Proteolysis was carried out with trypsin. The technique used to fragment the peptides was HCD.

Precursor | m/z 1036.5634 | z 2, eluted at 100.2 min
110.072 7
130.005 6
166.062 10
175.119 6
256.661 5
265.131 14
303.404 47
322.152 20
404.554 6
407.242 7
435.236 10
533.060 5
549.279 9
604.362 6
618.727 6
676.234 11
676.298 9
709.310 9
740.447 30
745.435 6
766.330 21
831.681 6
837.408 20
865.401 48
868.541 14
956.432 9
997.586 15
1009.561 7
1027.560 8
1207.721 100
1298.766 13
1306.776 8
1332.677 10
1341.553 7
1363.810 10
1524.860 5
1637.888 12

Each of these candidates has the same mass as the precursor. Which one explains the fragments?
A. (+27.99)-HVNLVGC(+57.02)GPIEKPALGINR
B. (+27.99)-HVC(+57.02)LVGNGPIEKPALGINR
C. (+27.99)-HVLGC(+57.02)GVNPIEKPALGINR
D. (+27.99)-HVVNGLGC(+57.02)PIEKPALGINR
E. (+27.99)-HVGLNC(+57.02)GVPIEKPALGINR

(E)

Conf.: 90%
Interpreted peaks:
110.072 → imm(H)
166.062 → b1
175.119 → y1
265.131 → b2
322.152 → b3
407.242 → a4
435.236 → b4
549.279 → b5
604.362 → y11++
709.310 → b6
740.447 → y7
766.330 → b7
837.408 → a8
865.401 → b8
868.541 → y8
997.586 → y9
1027.560 → precursor-H2O++
1207.721 → y11
1306.776 → y12
1332.677 → b12
1363.810 → y13
1637.888 → y15